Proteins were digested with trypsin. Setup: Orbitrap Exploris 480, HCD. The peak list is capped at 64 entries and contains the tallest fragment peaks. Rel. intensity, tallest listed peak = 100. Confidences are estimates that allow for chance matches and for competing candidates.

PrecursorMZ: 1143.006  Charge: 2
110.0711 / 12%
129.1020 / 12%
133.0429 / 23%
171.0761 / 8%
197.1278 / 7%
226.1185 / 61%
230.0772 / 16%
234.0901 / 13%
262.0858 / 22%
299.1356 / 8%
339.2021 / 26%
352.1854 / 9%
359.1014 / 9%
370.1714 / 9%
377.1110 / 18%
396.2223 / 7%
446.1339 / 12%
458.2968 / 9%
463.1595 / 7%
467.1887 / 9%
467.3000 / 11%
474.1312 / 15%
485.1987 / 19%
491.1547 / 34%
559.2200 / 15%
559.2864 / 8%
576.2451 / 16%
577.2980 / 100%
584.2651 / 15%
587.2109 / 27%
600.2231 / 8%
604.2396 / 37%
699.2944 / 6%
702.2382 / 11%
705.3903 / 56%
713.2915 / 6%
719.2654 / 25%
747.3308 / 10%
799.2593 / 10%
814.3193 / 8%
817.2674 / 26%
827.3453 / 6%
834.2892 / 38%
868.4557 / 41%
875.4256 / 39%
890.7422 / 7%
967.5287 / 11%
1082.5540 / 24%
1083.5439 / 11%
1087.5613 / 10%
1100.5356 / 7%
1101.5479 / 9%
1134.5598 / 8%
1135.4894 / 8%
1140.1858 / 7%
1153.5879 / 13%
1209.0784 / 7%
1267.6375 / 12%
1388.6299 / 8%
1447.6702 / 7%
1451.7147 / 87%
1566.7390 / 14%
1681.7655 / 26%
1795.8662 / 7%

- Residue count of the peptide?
  20 residues.

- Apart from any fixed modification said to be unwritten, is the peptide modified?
  Yes - carbamidomethylation on C1.

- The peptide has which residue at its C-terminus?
  Tyrosine [Y].

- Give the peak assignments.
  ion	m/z
y3+ +LGY	352.1854
y5+ +PQ	577.2980
y6+ +K	705.3903
y7+ +Y	868.4557
y8+ +V	967.5287
y9+ +D	1082.5540
y10+ +A	1153.5879
y11+ +N	1267.6375
y13+ +PS	1451.7147
y14+ +D	1566.7390
y15+ +D	1681.7655
b2+ +C(cam)T	262.0858
b3+ +D	377.1110
b4+ +N	491.1547
b5+ +L	604.2396
b6+ +D	719.2654
b7+ +D	834.2892
b3-H2O+	359.1014
b4-NH3+	474.1312
b5-NH3+	587.2109
b6-NH3+	702.2382
b7-NH3+	817.2674
a1+	133.0429
a2+	234.0901
a4+	463.1595
a5+	576.2451
internal-PQ	226.1185
internal-DN	230.0772
internal-PSN	299.1356
internal-PQL	339.2021
internal-PSNA	370.1714
internal-PQLG	396.2223
internal-KPQL	467.3000
internal-PSNAD	485.1987
internal-PSNADV	584.2651

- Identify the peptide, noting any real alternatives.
  C(cam)TDNLDDPSNADVYKPQLGY
How sure: near certain

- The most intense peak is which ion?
  m/z 577.2980 corresponds to y5+, i.e. the last 5 residues (PQLGY), charge 1+.

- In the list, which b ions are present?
  b2, b3, b4, b5, b6 and b7.

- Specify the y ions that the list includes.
  y3, y5, y6, y7, y8, y9, y10, y11, y13, y14 and y15.

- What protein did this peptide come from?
  Cruciferin BnC1 (BnC1, P33523, Brassica napus), residues 311 to 330; the same sequence is also encoded elsewhere (other genes: 12).